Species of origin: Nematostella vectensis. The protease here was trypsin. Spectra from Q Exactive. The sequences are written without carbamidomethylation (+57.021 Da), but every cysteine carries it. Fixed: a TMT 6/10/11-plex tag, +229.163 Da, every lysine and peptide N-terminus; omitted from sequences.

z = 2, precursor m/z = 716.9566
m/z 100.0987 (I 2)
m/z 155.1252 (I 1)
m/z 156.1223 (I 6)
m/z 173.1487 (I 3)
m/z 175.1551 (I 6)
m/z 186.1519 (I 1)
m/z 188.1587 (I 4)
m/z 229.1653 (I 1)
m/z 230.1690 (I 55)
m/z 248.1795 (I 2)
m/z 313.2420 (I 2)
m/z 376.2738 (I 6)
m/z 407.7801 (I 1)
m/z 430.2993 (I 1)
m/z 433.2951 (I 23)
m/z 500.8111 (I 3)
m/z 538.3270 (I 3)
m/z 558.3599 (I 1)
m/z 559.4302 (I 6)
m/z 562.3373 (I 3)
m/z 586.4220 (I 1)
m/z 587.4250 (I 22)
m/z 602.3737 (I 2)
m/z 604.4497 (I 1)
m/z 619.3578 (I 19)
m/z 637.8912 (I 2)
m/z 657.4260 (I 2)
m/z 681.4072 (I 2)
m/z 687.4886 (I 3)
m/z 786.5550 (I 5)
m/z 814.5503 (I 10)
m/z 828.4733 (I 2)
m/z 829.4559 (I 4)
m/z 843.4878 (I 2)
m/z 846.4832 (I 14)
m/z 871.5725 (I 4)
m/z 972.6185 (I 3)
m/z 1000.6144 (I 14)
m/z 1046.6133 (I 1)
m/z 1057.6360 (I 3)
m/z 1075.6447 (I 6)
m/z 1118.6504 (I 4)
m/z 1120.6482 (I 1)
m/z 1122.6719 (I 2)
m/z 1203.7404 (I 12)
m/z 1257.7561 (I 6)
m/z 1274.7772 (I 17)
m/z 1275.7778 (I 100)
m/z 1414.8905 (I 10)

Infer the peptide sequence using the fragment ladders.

The precursor m/z of 716.9566 at charge 2+ translates to a neutral mass of 1431.899 Da.

y-ion ladder, read starting at the C-terminus, from H2O plus a proton (19.018):
y1 376.2738: +357.2560 = K(+229.16)
y2 433.2951: +57.0213 = G
y3 562.3373: +129.0422 = E
y4 619.3578: +57.0205 = G
y6 846.4832: +227.1254 = a gap that fits A + R, or L/I + N, or Q + V (order open)
Beyond the last y ion, up to the whole peptide (MH+): 586.42 = K(+229.16) with the terminal +229.16

b ions: N-terminus first, starting mass one proton (1.007):
b1 587.4250: +586.4177 = K(+229.16) with the terminal +229.16
b3 814.5503: +227.1253 = a gap that fits A + R, or L/I + N, or Q + V (order open)
b4 871.5725: +57.0222 = G
b5 1000.6144: +129.0419 = E
b6 1057.6360: +57.0216 = G
MH+ minus water minus the last b ion: 357.26 = K(+229.16)

What the steps support is K[227.1253]GEGK; they leave the rest open.

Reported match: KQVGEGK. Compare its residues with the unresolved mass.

- QV: calculated 227.127, observed 227.1253
The whole peptide comes to 1431.902 Da, against 1431.899 measured.

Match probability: 0.98
Explained peaks: 230.1690 whole tag; 376.2738 y1; 433.2951 y2; 500.8111 b5++; 559.4302 a1; 562.3373 y3; 587.4250 b1; 619.3578 y4; 687.4886 a2; 786.5550 a3; 814.5503 b3; 828.4733 y6-H2O; 829.4559 y6-NH3; 846.4832 y6; 871.5725 b4; 972.6185 a5; 1000.6144 b5; 1057.6360 b6